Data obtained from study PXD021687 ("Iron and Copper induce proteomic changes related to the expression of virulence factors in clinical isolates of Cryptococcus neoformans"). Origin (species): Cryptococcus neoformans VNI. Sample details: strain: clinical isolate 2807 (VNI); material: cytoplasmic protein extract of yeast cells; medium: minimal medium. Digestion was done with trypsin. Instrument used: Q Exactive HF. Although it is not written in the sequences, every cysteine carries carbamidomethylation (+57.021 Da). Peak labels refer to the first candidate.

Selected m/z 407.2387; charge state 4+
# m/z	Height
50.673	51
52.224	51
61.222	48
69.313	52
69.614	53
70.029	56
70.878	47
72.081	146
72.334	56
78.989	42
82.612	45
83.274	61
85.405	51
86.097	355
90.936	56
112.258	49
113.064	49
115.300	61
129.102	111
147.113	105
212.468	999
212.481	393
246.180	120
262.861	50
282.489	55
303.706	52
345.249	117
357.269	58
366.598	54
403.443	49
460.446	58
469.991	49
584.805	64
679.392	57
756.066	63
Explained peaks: 147.113 (y(1) +K); 246.180 (y(2) +V); 345.249 (y(3) +V); 584.805 (b(10)²⁺); 129.102 (y(1)-H2O); 72.081 (imm. V); 86.097 (imm. L/I)
Suggested sequence: LRQQGVKDENIVVK 0.90
Mods: none | Error: -0.2 ppm | Explained intensity: 27% | Cleavages seen: 4 of 13 | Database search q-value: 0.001 | Protein's organism: Cryptococcus neoformans | Order taken from the database: L1-N10